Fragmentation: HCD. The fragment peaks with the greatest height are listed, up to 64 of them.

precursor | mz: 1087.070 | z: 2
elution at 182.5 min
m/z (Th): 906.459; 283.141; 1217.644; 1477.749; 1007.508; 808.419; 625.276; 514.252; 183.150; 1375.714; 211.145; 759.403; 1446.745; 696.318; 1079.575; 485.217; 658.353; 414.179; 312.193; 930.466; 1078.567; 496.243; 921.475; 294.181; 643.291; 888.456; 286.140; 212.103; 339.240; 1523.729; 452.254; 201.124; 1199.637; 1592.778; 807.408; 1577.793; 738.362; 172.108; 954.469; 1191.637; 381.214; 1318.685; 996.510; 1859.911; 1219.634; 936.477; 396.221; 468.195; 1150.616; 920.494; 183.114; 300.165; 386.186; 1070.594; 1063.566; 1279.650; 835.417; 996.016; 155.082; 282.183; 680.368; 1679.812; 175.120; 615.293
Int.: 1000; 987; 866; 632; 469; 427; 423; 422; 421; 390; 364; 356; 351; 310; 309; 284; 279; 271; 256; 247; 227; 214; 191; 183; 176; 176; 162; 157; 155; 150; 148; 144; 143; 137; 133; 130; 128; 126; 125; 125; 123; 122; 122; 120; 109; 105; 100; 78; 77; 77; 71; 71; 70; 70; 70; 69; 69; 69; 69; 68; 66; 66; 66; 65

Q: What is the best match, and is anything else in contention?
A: ISLPGQMAGTPITPLKDGFTE
Chance of being right: 99%

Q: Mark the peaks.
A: {"183.114": "b2-H2O", "201.124": "b2", "283.141": "int. PGQ", "294.181": "int. TPI-H2O", "312.193": "int. TPI", "339.240": "int. PLK", "414.179": "int. PGQM", "485.217": "int. PGQMA", "658.353": "int. PLKDGF", "696.318": "y6", "888.456": "y8-H2O", "906.459": "y8", "930.466": "y18++", "1007.508": "y9", "1199.637": "y11-H2O", "1217.644": "y11", "1318.685": "y12", "1375.714": "y13", "1446.745": "y14", "1577.793": "y15", "1859.911": "y18"}

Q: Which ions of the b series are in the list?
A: b2.